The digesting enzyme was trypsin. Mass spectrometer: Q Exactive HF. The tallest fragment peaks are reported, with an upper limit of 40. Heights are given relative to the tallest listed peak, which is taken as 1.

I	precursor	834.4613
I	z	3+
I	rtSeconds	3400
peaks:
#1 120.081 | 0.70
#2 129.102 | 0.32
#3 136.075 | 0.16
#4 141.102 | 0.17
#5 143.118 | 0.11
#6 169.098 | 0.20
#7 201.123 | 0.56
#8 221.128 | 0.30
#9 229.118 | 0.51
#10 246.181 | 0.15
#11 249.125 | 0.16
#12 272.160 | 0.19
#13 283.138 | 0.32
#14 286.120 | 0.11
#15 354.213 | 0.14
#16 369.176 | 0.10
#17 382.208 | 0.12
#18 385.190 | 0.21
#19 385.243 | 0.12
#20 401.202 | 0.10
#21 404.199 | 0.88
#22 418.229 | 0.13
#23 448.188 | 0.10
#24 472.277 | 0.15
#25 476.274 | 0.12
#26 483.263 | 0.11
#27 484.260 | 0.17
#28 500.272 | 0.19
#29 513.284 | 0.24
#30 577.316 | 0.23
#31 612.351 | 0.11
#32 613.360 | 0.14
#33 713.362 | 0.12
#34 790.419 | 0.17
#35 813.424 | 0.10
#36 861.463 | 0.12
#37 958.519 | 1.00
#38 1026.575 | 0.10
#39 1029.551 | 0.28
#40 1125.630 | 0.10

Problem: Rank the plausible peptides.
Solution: VETGIIKPGMVVTFAPANVTTEVK
Estimated probability: 0.99

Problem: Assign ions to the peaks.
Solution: 246.181 -> y2; 476.274 -> y4; 577.316 -> y5; 790.419 -> y7; 861.463 -> y8; 958.519 -> y9; 1029.551 -> y10; 229.118 -> b2; 500.272 -> b5; 613.360 -> b6; 1026.575 -> b10; 1125.630 -> b11; 129.102 -> y1-H2O; 369.176 -> b4-H2O; 201.123 -> a2; 472.277 -> a5; 141.102 -> int(AP-CO); 169.098 -> int(AP); 221.128 -> int(TF-CO); 249.125 -> int(TF); 272.160 -> int(TGI); 283.138 -> int(PAN); 286.120 -> int(PGM); 382.208 -> int(PANV); 385.190 -> int(PGMV); 385.243 -> int(TGII); 401.202 -> int(ETGI); 484.260 -> int(PGMVV); 120.081 -> Imm-F

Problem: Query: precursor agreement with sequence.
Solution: Theoretical m/z 834.4610; mass error +0.4 ppm.

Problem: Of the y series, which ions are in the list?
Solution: y2, y4, y5, y7, y8, y9 and y10.